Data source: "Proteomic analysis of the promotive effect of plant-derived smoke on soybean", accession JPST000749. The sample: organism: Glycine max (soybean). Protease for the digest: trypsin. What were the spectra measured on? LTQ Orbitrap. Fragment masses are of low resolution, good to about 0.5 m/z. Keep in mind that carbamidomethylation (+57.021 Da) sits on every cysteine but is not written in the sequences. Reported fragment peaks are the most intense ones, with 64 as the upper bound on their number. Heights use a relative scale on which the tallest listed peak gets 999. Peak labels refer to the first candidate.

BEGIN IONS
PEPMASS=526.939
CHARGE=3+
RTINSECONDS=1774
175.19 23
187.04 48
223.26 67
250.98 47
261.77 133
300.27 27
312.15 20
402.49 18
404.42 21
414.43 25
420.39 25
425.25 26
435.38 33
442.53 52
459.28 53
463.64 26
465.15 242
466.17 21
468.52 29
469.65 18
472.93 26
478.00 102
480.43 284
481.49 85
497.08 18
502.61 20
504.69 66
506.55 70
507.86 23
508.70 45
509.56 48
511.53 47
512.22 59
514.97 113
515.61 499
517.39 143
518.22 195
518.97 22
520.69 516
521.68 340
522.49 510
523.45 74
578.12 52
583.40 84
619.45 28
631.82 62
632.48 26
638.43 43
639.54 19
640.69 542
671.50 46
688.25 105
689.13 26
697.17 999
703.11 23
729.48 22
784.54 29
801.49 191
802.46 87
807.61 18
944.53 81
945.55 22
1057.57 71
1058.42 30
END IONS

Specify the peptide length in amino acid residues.
Residues: 13.

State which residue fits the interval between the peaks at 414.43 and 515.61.
Observed 101.18, residue mass 101.05, matched to threonine (T).

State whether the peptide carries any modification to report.
No, none.

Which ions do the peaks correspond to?
y1 (175.19); y3 (425.25); y4 (522.49); y4 2+ (261.77); y7 2+ (468.52); y9 2+ (583.40); y10 2+ (640.69); y11 2+ (697.17); y11 3+ (465.15); b2 (187.04); b3 (300.27); b4 (414.43); b5 (515.61); b8 (944.53); b8 2+ (472.93); b9 (1057.57); b10 2+ (578.12); b12 2+ (703.11); y11-H2O 2+ (688.25); y4 iso1 (523.45); b8 iso1 (945.55); b9 iso1 (1058.42)

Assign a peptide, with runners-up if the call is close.
GEINTEHYLPIHR
Probability: 0.99

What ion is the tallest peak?
The peak at m/z 697.17 belongs to y11 2+, i.e. the last 11 residues (INTEHYLPIHR), charge 2+.

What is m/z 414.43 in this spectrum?
Assignment for m/z 414.43: b4, i.e. the first 4 residues (GEIN), charge 1+.

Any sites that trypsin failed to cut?
Zero missed sites.

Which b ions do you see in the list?
b2, b3, b4, b5, b8, b9, b10 and b12.